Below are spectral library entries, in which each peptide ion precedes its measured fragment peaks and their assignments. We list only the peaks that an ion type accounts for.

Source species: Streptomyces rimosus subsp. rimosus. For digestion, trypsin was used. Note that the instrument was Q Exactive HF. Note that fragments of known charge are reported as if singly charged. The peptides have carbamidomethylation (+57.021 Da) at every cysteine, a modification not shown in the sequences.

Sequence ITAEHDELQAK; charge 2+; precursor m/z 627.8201
101.072   15 = immonium Q, 110.072   21 = immonium H, 129.103   35 = y1-H2O, 130.087   15 = y1-NH3, 147.113   35 = y1, 173.092   10 = internal-TA, 187.145   34 = a2, 197.129   28 = b2-H2O, 200.140   8 = y2-H2O, 215.140   20 = b2,
218.151   42 = y2, 268.166   20 = b3-H2O, 346.209   7 = y3, 459.295   12 = y4, 588.339   11 = y5, 667.307   10 = b6, 703.364   35 = y6, 796.349   24 = b7, 840.424   94 = y7, 909.432   16 = b8,
951.459   17 = y8-H2O, 969.467   35 = y8, 1037.491   11 = b9, 1040.505   80 = y9, 1123.544   12 = y10-H2O, 1141.551   100 = y10
Match confidence: near certain, 99%

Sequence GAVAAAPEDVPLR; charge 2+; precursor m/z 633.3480
169.098   9 = internal-AP, 171.113   13 = internal-AV, 175.120   34 = y1, 228.135   26 = b3, 271.175   9 = y2-NH3, 299.172   14 = b4, 370.210   12 = b5, 385.257   11 = y3, 484.327   29 = y4, 825.449   100 = y7,
896.485   33 = y8, 967.525   29 = y9, 1038.564   20 = y10
Match confidence: near certain, 99%

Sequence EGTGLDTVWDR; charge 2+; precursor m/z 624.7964
102.056   16 = a1, 159.076   24 = a2, 159.092   16 = immonium W, 175.120   87 = y1, 327.131   26 = b4-H2O, 476.225   28 = y3, 676.343   49 = y5, 791.370   100 = y6, 961.485   34 = y8
Match confidence: near certain, 99%

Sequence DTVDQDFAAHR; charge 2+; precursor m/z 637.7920
110.072   64 = immonium H, 175.120   100 = y1, 189.088   47 = a2, 199.072   28 = b2-H2O, 217.083   86 = b2, 298.138   57 = b3-H2O, 383.215   28 = y3, 454.253   33 = y4, 601.325   71 = y5, 716.349   63 = y6,
827.383   25 = y7-NH3, 844.408   56 = y7, 959.435   90 = y8
Match confidence: near certain, 99%